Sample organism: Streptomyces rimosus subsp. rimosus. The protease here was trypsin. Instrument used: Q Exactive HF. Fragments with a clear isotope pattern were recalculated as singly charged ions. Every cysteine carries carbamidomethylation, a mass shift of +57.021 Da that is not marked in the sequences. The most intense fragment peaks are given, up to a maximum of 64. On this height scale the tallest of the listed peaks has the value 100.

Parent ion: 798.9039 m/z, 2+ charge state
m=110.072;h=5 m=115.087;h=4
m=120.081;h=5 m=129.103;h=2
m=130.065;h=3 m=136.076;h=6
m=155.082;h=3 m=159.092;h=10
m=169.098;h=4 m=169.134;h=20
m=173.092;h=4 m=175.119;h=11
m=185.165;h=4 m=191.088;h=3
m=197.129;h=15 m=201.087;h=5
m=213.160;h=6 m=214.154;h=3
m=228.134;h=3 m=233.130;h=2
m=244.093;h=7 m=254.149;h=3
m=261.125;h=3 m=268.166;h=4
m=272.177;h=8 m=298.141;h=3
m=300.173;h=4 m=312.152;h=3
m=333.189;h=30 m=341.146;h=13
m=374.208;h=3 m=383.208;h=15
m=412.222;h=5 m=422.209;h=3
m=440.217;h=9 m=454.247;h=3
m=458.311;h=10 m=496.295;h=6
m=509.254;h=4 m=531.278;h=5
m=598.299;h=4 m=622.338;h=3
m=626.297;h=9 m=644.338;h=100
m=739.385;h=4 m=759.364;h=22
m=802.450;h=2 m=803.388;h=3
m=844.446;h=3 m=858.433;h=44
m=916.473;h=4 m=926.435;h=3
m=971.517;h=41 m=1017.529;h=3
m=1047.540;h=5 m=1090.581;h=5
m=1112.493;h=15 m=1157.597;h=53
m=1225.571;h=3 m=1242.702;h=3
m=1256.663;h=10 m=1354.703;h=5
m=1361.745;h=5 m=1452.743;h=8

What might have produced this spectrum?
{"GDAPVWIVDPVDGTR": "confident, 99%"}

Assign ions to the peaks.
y6+ at 644.338; y10+ at 1157.597; y8+ at 858.433; y9+ at 971.517; y3+ at 333.189; y7+ at 759.364; PV-CO internal at 169.134; PV internal at 197.129; PVW internal at 383.208; b4+ at 341.146; y1+ at 175.119; immonium W at 159.092; y11+ at 1256.663; b5+ at 440.217; b6+ at 626.297; WI-CO internal at 272.177; b3+ at 244.093; PVWI internal at 496.295; IV internal at 213.160; a5+ at 412.222; AP internal at 169.098; b7+ at 739.385; a6+ at 598.299; APV internal at 268.166; IV-CO internal at 185.165; WI internal at 300.173; APVW internal at 454.247

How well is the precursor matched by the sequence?
The calculated value is m/z 798.9045, and the resulting error is -0.7 ppm.